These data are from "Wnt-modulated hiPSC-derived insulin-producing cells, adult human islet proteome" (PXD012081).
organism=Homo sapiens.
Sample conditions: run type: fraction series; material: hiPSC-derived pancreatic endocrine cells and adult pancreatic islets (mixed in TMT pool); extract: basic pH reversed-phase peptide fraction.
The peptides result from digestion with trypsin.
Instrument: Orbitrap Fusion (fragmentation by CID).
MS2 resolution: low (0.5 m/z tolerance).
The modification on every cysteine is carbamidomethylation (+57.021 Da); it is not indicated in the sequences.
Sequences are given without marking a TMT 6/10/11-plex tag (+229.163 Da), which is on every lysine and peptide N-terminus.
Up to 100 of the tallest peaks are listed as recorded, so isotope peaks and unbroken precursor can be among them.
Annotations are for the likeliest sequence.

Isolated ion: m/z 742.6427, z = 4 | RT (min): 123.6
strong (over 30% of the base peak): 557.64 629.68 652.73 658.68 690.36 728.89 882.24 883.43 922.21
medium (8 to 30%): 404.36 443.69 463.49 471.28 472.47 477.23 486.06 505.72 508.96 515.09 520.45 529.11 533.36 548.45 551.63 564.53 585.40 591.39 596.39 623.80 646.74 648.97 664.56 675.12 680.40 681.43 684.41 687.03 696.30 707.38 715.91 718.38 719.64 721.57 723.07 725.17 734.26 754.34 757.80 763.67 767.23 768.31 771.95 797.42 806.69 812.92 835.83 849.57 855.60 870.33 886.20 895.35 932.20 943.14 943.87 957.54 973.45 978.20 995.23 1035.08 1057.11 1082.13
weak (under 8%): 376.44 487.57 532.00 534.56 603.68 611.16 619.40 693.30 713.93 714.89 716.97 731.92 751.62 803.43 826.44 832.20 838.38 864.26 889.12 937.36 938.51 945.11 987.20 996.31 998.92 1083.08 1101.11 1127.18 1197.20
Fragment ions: y3 +TQR at 404.36; y4 +E at 533.36; y5 +F at 680.40; y6 +S at 767.23; y7 +D at 882.24; y12++ at 713.93; y16++ at 1057.11; b4 at 718.38; b5 +H at 855.60; b6++ +D at 486.06; b7++ +K at 664.56; b10++ +TLQ at 835.83; b10+++ at 557.64; b11++ +T at 886.20; b12++ +D at 943.87; b12+++ at 629.68; b13++ +S at 987.20; b13+++ at 658.68; b15++ +ID at 1101.11; y6 13C at 768.31; y7 13C at 883.43
Rank 1: LFLDHDKTLQTDSIDSFETQR
Match confidence: 99%
Other candidates: -
PTMs: only the fixed ones
Calculated mass: 2966.5391 Da
Error: +0.9 ppm
Explained intensity: 33%
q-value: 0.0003
Protein: Retinoblastoma-associated protein (RB1, P06400)
Residues: 335-355
Taxon: Homo sapiens